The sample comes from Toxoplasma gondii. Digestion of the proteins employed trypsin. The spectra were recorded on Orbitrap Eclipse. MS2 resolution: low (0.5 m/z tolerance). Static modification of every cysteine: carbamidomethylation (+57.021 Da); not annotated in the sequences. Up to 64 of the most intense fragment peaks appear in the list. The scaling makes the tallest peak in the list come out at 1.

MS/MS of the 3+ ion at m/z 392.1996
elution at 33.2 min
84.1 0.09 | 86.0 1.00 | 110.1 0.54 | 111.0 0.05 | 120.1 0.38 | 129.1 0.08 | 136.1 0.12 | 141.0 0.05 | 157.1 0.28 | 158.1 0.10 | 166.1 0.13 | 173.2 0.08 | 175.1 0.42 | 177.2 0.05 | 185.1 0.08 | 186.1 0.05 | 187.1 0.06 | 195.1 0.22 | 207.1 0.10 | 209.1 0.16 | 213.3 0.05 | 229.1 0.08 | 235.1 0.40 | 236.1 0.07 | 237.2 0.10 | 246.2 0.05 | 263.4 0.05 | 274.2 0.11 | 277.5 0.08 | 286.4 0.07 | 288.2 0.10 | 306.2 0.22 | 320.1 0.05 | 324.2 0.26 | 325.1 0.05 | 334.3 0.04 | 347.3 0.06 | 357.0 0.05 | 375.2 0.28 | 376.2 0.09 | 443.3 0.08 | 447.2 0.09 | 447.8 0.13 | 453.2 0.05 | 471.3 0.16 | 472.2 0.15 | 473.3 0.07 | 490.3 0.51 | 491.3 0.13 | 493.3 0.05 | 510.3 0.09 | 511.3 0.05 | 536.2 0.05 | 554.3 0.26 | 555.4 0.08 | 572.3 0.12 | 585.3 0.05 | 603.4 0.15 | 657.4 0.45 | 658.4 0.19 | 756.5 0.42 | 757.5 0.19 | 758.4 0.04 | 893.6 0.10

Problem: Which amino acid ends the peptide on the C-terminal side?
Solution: Arginine, symbol R.

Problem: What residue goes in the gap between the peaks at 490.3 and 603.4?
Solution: Observed 113.1, residue mass 113.1, matched to leucine or isoleucine (L/I).

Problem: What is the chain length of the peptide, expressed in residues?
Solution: The peptide has 10 residues.

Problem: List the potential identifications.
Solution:
#1 HGEFTLDTVR (99%)

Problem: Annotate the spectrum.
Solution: 86.0 L/I immonium; 110.1 H immonium; 120.1 F immonium; 157.1 y1-18; 175.1 y1; 177.2 b2-18; 195.1 b2; 274.2 y2; 306.2 b3-18; 324.2 b3; 334.3 b6-18(2+); 375.2 y3; 376.2 y3+i; 443.3 a4; 453.2 b4-18; 471.3 b4; 490.3 y4; 491.3 y4+i; 510.3 y9-18(2+); 572.3 b5; 585.3 y5-18; 603.4 y5

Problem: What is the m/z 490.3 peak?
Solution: At m/z 490.3 the ion is y4, which denotes the last 4 residues (DTVR), charge 1+.

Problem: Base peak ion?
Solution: At m/z 86.0 the ion is L/I immonium, which denotes the immonium ion of leucine or isoleucine.

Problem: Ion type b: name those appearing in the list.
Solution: b2, b3, b4 and b5.